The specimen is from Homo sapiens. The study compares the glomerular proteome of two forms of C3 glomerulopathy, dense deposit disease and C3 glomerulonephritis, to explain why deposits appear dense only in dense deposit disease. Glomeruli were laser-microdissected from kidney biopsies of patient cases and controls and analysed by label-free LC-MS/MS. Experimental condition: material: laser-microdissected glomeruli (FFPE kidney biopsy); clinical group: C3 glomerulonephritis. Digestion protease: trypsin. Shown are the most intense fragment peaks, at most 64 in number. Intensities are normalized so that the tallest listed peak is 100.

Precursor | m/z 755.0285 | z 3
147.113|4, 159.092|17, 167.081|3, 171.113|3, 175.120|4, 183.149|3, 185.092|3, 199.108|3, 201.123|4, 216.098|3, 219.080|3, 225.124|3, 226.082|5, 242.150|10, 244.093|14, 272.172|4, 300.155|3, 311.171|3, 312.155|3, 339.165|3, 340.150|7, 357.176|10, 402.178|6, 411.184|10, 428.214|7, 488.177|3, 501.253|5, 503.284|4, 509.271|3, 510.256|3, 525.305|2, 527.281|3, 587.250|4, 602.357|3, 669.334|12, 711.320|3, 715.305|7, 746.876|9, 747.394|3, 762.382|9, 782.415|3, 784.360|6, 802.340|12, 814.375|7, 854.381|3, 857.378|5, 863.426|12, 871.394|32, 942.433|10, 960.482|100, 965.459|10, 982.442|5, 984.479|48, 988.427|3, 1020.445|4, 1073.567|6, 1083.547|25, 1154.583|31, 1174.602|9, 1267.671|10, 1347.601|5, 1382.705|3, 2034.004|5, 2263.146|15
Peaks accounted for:
147.113 → y1 +K
503.284 → y4 +EQV
602.357 → y5 +V
762.382 → y6 +C[Carbamidomethyl]
863.426 → y7 +T
960.482 → y8 +P
1073.567 → y9 +L
1174.602 → y10 +T
242.150 → b2 +IQ
402.178 → b3 +C[Carbamidomethyl]
501.253 → b4 +V
802.340 → b7 +DGE
988.427 → b8 +W
225.124 → b2-NH3
488.177 → int. DGEW
587.250 → int. PTC[Carbamidomethyl]VE
715.305 → int. PTC[Carbamidomethyl]VEQ
159.092 → W immonium
Call: IQC[Carbamidomethyl]VDGEWTTLPTC[Carbamidomethyl]VEQVK, 99%
Mods: carbamidomethylation on C3 and carbamidomethylation on C14
Elemental formula: C97H155N25O33S2
Calculated mass: 2262.0661 Da
Precursor mass error: -1.1 ppm
Cleavages seen: 13 of 18
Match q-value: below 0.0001
Protein: Complement factor H-related protein 5 (CFHR5, Q9BXR6)
Residues: 249-267
Taxon: Homo sapiens
Observed mass: 2262.064 Da
Probable second peptide in the scan: QDIAVISDSYFPR [z=2] - y1 175.120, b2 244.093, y2 272.172, b3 357.176, b4 428.214, b5 527.281, y5 669.334, y6 784.360, y7 871.394, y8 984.479, y9 1083.547, y10 1154.583, y11 1267.671, y12 1382.705